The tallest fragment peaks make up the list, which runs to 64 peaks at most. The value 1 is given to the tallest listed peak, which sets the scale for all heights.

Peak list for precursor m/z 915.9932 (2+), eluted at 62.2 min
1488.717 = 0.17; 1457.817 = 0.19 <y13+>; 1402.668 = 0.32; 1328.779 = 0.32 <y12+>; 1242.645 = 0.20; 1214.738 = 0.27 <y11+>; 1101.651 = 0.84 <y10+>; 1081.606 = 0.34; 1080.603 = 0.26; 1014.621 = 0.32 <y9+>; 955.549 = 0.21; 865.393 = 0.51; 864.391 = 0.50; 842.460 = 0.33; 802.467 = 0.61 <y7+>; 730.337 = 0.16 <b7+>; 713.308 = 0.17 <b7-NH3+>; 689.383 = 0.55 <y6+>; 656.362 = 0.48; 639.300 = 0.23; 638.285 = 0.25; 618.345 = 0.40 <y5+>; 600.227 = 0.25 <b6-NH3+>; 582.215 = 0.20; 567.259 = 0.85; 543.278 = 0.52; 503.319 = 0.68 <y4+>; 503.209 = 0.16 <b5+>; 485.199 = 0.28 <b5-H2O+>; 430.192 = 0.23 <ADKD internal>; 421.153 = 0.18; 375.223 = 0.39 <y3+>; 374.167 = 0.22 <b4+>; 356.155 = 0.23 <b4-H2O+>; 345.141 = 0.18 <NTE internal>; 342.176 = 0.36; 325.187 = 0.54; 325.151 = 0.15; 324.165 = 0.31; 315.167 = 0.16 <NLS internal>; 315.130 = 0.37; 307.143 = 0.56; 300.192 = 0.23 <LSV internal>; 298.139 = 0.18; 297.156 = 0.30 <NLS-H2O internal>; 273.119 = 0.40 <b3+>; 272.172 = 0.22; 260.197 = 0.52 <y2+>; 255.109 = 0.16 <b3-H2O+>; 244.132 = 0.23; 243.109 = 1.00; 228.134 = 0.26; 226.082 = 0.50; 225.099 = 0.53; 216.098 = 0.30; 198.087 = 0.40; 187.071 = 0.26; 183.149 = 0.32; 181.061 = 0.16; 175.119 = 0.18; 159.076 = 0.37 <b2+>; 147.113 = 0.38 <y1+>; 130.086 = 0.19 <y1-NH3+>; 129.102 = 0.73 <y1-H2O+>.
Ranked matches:
1. TGNTENLSVILADKDLK (near certain, 99%)
Modifications: none; Molecular formula: C78H135N21O29; Monoisotopic mass: 1829.9735 Da; Mass error: -0.9 ppm; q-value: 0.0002; Protein match: V-type ATP synthase subunit E (atpE, Q73MX5); Protein positions: 118-134; Precursor neutral mass: 1829.972 Da

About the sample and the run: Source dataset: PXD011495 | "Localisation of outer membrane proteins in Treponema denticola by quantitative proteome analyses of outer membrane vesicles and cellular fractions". Species of origin: Treponema denticola ATCC 35405. The sample: strain: ATCC 35405. The protease here was trypsin. Which instrument? Q Exactive.